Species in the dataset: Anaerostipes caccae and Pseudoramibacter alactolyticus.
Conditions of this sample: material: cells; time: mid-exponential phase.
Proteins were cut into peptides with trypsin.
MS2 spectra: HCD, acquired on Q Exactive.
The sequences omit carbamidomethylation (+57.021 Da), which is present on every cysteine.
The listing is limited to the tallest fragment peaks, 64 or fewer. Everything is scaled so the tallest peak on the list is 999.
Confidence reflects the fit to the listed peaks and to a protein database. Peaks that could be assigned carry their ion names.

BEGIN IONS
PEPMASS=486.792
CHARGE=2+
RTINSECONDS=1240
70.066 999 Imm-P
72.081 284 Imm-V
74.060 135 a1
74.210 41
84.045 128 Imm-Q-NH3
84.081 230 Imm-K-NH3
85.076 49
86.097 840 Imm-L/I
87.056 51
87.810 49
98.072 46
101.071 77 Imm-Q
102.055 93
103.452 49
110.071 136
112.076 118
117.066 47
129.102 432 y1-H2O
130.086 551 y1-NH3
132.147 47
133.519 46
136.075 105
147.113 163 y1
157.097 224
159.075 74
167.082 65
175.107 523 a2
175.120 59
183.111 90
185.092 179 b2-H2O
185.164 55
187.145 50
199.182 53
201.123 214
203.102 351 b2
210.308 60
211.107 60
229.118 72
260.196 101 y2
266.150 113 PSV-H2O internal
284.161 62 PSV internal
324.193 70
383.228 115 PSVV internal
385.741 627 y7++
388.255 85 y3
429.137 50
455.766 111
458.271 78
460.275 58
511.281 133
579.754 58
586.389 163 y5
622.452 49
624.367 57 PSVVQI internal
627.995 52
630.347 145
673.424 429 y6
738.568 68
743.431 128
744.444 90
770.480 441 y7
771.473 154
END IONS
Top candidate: TTPSVVQIK [firm, 99%]
Formula: C43H77N11O14
Share of listed intensity explained: 69%
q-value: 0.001
Protein match: Chaperone protein DnaK (dnaK, E6MK02)
Species: Pseudoramibacter alactolyticus
Precursor neutral mass: 971.569 Da
Order taken from the database: none